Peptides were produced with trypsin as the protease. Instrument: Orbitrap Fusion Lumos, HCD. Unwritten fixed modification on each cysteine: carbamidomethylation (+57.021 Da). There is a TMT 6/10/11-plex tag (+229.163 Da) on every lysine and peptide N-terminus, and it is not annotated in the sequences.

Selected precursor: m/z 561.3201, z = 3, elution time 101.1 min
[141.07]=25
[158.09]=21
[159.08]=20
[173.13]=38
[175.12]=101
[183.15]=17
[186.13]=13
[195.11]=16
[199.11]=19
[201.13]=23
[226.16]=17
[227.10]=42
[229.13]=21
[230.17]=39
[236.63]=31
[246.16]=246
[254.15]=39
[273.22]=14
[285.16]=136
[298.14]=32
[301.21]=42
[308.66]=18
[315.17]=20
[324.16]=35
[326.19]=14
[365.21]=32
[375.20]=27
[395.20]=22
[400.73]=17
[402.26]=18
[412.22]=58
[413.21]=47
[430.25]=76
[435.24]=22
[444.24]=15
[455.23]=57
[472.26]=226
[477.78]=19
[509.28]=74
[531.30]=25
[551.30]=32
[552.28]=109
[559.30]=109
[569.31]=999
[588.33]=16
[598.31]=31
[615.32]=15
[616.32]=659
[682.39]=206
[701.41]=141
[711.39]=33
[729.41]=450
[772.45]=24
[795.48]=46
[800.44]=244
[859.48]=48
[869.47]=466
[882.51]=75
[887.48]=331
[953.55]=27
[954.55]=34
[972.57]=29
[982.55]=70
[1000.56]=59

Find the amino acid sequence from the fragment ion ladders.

In neutral form, the 3+ precursor at m/z 561.3201 has a mass of 1680.938 Da.

With water plus a proton (19.018) as the starting point, the y ladder from the C-terminus reads:
y1 175.12: +156.10 = R
y2 246.16: +71.04 = A
y3 375.20: +129.04 = E
y4 472.26: +97.06 = P
y5 569.31: +97.05 = P
y6 682.39: +113.08 = L/I
y7 795.48: +113.09 = L/I
y8 882.51: +87.03 = S
y9 953.55: +71.04 = A
Beyond the last y ion, up to the whole peptide (MH+): 728.40 = an unread stretch

b series | from N-terminus | start H+ (1.007):
b1 301.21: +300.20 = A with the terminal +229.16
b2 430.25: +129.04 = E
b3 559.30: +129.05 = E
b4 616.32: +57.02 = G
b5 729.41: +113.09 = L/I
b6 800.44: +71.03 = A
b7 887.48: +87.04 = S
b8 1000.56: +113.08 = L/I

AEEGLASLLPPEAR is the matched peptide, and its calculated mass is 1680.925 Da. The masses do not tell L from I, so that choice is not read from the ladders.

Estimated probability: 99%
Explained peaks:
m/z 141.07: int. AS-H2O
m/z 158.09: y1-NH3+
m/z 159.08: int. AS
m/z 173.13: int. SL-CO
m/z 175.12: y1+
m/z 195.11: int. PP
m/z 199.11: int. PE-CO
m/z 201.13: int. SL
m/z 227.10: int. PE
m/z 229.13: y2-NH3+
m/z 230.17: whole tag
m/z 236.63: y4++
m/z 246.16: y2+
m/z 273.22: a1+
m/z 285.16: y5++
m/z 298.14: int. PEA
m/z 301.21: b1+
m/z 324.16: int. PPE
m/z 375.20: y3+
m/z 395.20: int. PPEA
m/z 402.26: a2+
m/z 430.25: b2+
m/z 455.23: y4-NH3+
m/z 472.26: y4+
m/z 531.30: a3+
m/z 551.30: y5-H2O+
m/z 552.28: y5-NH3+
m/z 559.30: b3+
m/z 569.31: y5+
m/z 588.33: a4+
m/z 598.31: b4-H2O+
m/z 616.32: b4+
m/z 682.39: y6+
m/z 701.41: a5+
m/z 711.39: b5-H2O+
m/z 729.41: b5+
m/z 772.45: a6+
m/z 795.48: y7+
m/z 800.44: b6+
m/z 859.48: a7+
m/z 869.47: b7-H2O+
m/z 882.51: y8+
m/z 887.48: b7+
m/z 953.55: y9+
m/z 972.57: a8+
m/z 982.55: b8-H2O+
m/z 1000.56: b8+